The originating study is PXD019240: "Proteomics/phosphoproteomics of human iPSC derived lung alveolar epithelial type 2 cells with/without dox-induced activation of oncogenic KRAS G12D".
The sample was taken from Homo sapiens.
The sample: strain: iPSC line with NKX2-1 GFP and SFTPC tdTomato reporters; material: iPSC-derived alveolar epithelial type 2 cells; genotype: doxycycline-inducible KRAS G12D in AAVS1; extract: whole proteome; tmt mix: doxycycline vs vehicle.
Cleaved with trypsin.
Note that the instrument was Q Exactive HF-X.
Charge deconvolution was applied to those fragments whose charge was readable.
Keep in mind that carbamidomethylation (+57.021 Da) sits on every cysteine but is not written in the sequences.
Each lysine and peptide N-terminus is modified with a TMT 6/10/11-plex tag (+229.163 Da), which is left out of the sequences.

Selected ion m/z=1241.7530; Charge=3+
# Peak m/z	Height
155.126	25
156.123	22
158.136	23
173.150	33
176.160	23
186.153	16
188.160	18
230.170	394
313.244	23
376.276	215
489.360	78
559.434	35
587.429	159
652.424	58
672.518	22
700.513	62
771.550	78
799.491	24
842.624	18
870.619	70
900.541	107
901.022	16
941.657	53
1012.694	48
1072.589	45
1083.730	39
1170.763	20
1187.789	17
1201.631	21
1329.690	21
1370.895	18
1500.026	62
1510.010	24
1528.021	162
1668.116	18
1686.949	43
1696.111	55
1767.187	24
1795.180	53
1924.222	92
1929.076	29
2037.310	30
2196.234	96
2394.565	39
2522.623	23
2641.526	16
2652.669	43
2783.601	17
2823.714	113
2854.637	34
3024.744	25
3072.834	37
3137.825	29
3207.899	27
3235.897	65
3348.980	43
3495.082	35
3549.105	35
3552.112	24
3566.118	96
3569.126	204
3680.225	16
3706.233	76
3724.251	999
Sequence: KIAVAAASKPAVEIKQEGDTFYIK (confidence 0.99)
Calculated mass: 3722.2360 Da
Error: +0.3 ppm
Bonds covered: 21 of 23
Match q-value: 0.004
Organism: Homo sapiens
Residues whose order the peaks leave open: P10-A11, G18-D19
Fragment annotation:
y1 376.276
y2 489.360
y3 652.424
y4 799.491
y5 900.541
y7 1072.589
y8 1201.631
y9 1329.690
y10 1686.949
y12 1929.076
y15 2196.234
b1 587.429
b2 700.513
b3 771.550
b4 870.619
b5 941.657
b6 1012.694
b7 1083.730
b8 1170.763
b9 1528.021
b11 1696.111
b12 1795.180
b13 1924.222
b14 2037.310
b15 2394.565
b16 2522.623
b19 2823.714
b9-H2O 1510.010
a1 559.434
a2 672.518
a4 842.624
a9 1500.026
a11 1668.116
a12 1767.187
intact tag 230.170